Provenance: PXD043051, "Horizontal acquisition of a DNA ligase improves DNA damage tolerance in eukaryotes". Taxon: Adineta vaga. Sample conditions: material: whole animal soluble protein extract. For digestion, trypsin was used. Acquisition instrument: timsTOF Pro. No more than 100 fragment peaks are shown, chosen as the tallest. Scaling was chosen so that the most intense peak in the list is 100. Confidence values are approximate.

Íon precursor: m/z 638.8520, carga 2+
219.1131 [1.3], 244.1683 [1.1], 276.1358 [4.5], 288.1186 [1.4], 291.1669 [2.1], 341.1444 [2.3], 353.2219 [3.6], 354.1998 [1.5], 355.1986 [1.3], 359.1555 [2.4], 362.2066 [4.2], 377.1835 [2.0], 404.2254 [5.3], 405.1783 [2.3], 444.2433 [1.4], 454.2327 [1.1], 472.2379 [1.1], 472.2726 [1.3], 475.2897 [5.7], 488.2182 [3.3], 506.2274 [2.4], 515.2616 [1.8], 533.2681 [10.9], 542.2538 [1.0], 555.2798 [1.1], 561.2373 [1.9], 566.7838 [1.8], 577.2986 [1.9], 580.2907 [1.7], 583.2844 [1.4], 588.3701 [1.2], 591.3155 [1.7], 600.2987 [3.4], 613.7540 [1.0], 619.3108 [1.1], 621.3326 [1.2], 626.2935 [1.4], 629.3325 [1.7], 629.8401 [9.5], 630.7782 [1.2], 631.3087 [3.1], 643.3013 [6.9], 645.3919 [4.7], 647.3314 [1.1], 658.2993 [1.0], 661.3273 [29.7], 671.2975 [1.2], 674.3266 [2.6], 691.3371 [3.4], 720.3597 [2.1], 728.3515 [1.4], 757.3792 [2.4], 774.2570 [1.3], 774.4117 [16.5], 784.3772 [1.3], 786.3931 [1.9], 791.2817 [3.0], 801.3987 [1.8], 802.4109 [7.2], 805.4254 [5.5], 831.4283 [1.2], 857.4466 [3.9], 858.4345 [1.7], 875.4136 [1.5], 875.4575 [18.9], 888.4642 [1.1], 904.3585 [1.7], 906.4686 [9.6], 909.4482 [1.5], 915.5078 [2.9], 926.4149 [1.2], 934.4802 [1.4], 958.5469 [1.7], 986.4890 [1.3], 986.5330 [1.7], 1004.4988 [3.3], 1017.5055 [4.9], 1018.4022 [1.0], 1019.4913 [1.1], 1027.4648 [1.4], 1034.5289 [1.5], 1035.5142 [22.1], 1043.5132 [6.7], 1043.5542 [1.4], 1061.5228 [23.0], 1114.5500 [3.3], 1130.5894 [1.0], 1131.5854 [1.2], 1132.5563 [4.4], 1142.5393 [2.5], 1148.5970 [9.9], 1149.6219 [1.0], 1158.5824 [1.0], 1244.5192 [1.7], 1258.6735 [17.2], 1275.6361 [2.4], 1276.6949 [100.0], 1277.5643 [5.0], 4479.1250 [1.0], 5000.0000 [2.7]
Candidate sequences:
  KIETC(cam)GILAGSK - firm, 99%
Molecular formula: C54H97N15O18S; Calculated mass: 1275.6857 Da; Share of listed intensity explained: 47%; Bonds covered: 11 of 11; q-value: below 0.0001; Stretches of unproven order: none
Assignments:
mz,ion
291.1669,y3
362.2066,y4
475.2897,y5
588.3701,y6
645.3919,y7
805.4254,y8
906.4686,y9
1035.5142,y10
1148.5970,y11
472.2726,b4
802.4109,b7
915.5078,b8
986.5330,b9
1043.5542,b10
1130.5894,b11
888.4642,y9-H2O
1017.5055,y10-H2O
1131.5854,y11-NH3
353.2219,b3-H2O
354.1998,b3-NH3
774.4117,a7
629.8401,precursor-H2O++
1276.6949,precursor